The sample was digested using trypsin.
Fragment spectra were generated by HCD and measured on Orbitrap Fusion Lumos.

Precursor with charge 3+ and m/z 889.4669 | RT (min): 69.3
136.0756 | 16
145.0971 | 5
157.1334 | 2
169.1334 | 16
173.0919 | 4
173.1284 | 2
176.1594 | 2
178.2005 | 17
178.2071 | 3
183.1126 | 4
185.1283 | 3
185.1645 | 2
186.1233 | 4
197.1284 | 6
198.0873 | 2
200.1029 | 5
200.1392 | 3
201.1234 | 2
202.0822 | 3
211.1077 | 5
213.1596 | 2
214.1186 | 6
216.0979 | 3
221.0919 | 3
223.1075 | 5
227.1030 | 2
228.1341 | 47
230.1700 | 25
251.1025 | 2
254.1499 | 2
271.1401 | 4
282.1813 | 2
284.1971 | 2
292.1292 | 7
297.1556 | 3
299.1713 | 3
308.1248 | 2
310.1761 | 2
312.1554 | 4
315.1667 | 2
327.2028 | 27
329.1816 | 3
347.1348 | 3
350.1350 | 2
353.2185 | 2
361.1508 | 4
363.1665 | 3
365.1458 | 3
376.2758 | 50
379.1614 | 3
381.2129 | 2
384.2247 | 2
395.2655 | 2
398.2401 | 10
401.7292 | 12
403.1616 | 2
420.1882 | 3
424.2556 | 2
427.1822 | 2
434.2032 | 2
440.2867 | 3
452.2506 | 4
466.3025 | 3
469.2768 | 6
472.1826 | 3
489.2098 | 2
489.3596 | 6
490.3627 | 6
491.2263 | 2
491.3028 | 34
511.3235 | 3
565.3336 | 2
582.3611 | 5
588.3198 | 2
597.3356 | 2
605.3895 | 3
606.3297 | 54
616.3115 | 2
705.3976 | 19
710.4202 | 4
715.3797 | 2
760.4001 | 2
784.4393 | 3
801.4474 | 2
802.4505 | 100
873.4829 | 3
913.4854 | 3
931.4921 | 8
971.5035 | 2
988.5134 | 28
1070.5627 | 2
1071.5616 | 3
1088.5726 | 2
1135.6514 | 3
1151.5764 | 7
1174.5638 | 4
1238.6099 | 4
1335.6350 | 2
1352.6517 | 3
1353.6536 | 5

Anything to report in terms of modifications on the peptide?
Yes. To report: a TMT 6/10/11-plex tag on K22.

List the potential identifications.
INVLAAQYQSLLNSYGEPVDDK[+229.1629]
Confidence in the match: firm

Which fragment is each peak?
m/z 376.2758: y1
m/z 491.3028: y2
m/z 606.3297: y3
m/z 705.3976: y4
m/z 802.4505: y5
m/z 401.7292: y5(2+)
m/z 931.4921: y6
m/z 988.5134: y7
m/z 1151.5764: y8
m/z 1238.6099: y9
m/z 1352.6517: y10
m/z 228.1341: b2
m/z 327.2028: b3
m/z 440.2867: b4
m/z 511.3235: b5
m/z 582.3611: b6
m/z 710.4202: b7
m/z 873.4829: b8
m/z 1088.5726: b10
m/z 588.3198: y3-H2O
m/z 784.4393: y5-H2O
m/z 913.4854: y6-H2O
m/z 1335.6350: y10-NH3
m/z 211.1077: b2-NH3
m/z 310.1761: b3-NH3
m/z 565.3336: b6-NH3
m/z 1070.5627: b10-H2O
m/z 200.1392: a2
m/z 157.1334: int. LA-CO
m/z 169.1334: int. PV-CO
m/z 173.1284: int. SL-CO
m/z 183.1126: int. SL-H2O
m/z 185.1283: int. LA
m/z 185.1645: int. VL-CO
m/z 186.1233: int. NV-CO
m/z 197.1284: int. PV
m/z 198.0873: int. QS-H2O
m/z 200.1029: int. AQ
m/z 201.1234: int. SL
m/z 202.0822: int. NS
m/z 213.1596: int. VL
m/z 214.1186: int. NV
m/z 216.0979: int. QS
m/z 221.0919: int. YG
m/z 223.1075: int. SY-CO
m/z 227.1030: int. EP
m/z 251.1025: int. SY
m/z 271.1401: int. AAQ
m/z 284.1971: int. VLA
m/z 292.1292: int. QY
m/z 297.1556: int. LNS-H2O
m/z 308.1248: int. SYG
m/z 312.1554: int. PVD
m/z 315.1667: int. LNS
m/z 329.1816: int. QSL
m/z 347.1348: int. NSY-H2O
m/z 350.1350: int. YGE
m/z 361.1508: int. YQS-H2O
m/z 363.1665: int. AQY
m/z 365.1458: int. NSY
m/z 379.1614: int. YQS
m/z 384.2247: int. LAAQ
m/z 398.2401: int. NVLA
m/z 420.1882: int. QYQ
m/z 427.1822: int. PVDD
m/z 434.2032: int. AAQY
m/z 491.2263: int. AQYQ
m/z 136.0756: imm. Y
m/z 230.1700: tag ion
m/z 1071.5616: b10-H2O isotope
m/z 1353.6536: y10 isotope

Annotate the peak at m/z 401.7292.
The peak at m/z 401.7292 comes from y5(2+), that is, the last 5 residues (PVDDK), charge 2+.

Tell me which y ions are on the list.
y1, y2, y3, y4, y5, y6, y7, y8, y9 and y10.

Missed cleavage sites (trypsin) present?
None.